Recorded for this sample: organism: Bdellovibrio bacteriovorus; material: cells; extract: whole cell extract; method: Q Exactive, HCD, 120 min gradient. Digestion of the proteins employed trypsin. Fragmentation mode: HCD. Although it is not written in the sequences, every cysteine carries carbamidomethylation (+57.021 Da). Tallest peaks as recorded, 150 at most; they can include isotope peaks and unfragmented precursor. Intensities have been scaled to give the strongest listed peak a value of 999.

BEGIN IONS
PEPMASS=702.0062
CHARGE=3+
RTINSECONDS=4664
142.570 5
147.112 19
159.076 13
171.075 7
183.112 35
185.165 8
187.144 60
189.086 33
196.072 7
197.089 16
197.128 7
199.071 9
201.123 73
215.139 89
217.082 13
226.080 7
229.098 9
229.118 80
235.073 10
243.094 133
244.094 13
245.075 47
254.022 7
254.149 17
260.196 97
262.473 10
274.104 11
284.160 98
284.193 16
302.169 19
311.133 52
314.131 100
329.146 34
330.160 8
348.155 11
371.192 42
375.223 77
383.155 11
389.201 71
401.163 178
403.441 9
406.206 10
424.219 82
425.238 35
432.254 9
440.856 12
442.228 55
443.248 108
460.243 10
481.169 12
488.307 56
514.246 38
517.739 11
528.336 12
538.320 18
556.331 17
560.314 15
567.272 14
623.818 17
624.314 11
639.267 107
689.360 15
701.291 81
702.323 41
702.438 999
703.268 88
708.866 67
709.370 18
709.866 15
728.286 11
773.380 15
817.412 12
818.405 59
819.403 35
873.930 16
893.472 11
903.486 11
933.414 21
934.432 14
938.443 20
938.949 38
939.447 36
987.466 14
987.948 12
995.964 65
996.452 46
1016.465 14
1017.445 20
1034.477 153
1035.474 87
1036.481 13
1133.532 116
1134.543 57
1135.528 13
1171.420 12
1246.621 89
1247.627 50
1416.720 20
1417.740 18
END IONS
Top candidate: IDENSEGLLVTDEEQREK
Reliability: confident
Also possible: none in contention
PTMs: none
Calculated monoisotopic mass: 2102.9968 Da
Precursor mass error: -0.0 ppm
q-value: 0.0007
From protein: Protein containing CheY-like receiver (Bd2469, Q6MKD1)
Matched peaks:
| m/z | ion |
|---|---|
| 147.112 | y1 |
| 432.254 | y3 |
| 560.314 | y4 |
| 689.360 | y5 |
| 818.405 | y6 |
| 933.414 | y7 |
| 1034.477 | y8 |
| 517.739 | y8++ |
| 1133.532 | y9 |
| 567.272 | y9++ |
| 1246.621 | y10 |
| 623.818 | y10++ |
| 1416.720 | y12 |
| 708.866 | y12++ |
| 773.380 | y13++ |
| 873.930 | y15++ |
| 938.443 | y16++ |
| 995.964 | y17++ |
| 229.118 | b2 |
| 1016.465 | y8-H2O |
| 1017.445 | y8-NH3 |
| 987.466 | y17-NH3++ |
| 728.286 | b7-NH3 |
| 201.123 | a2 |
| 330.160 | a3 |
| 274.104 | int(SEG) |
| 284.193 | int(GLL) |
| 624.314 | y10++ isotope |
| 709.370 | y12++ isotope |
| 709.866 | y12++ 2nd isotope |
| 819.403 | y6 isotope |
| 938.949 | y16++ isotope |
| 939.447 | y16++ 2nd isotope |
| 1035.474 | y8 isotope |
| 1036.481 | y8 2nd isotope |
| 1134.543 | y9 isotope |
| 1247.627 | y10 isotope |